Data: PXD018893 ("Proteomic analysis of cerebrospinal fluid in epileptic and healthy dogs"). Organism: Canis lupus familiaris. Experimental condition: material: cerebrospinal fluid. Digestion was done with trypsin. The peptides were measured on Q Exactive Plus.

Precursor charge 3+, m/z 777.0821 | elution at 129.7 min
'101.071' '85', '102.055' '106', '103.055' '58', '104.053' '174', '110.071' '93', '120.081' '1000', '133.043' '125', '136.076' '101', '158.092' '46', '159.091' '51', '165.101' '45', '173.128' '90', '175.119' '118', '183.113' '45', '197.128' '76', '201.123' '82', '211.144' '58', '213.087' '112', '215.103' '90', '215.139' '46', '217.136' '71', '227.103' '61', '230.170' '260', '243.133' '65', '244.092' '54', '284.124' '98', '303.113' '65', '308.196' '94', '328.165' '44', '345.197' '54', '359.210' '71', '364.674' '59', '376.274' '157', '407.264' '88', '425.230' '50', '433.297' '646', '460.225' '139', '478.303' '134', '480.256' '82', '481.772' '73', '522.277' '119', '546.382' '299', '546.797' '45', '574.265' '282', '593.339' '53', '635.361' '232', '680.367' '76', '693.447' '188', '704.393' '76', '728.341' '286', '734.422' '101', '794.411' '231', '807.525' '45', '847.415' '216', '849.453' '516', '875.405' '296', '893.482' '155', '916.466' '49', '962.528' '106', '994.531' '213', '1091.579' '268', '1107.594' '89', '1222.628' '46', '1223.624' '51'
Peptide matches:
- (+229.16)-EYIVDLEMLTVNSIGTFR, probability 99%
Elemental formula: C102[13C]4H170N23[15N]O32S | Calculated mass: 2328.2238 Da | Precursor mass error: +0.3 ppm | Backbone bonds with an ion: 15 of 17 | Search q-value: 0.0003 | From protein: EGF-containing fibulin-like extracellular matrix protein 1 (EFEMP1, A0A8I3NN27) | Residues: 485-502 | Organism: Canis lupus | Residues whose order the peaks leave open: G15-F17
What each peak is: 102.055 imm. E, 104.053 imm. M, 120.081 imm. F, 136.076 imm. Y, 158.092 y1-NH3+, 173.128 internal TV-CO, 175.119 y1+, 183.113 internal TV-H2O, 197.128 internal LT-H2O, 201.123 internal TV, 215.103 internal VD, 215.139 internal LT, 230.170 cleaved tag, 243.133 internal LE, 359.210 b1+, 480.256 y4+, 522.277 b2+, 593.339 y5+, 635.361 b3+, 680.367 y6+, 734.422 b4+, 794.411 y7+, 849.453 b5+, 893.482 y8+, 962.528 b6+, 994.531 y9+, 1091.579 b7+, 1107.594 y10+, 1222.628 b8+, 1223.624 b8+ iso1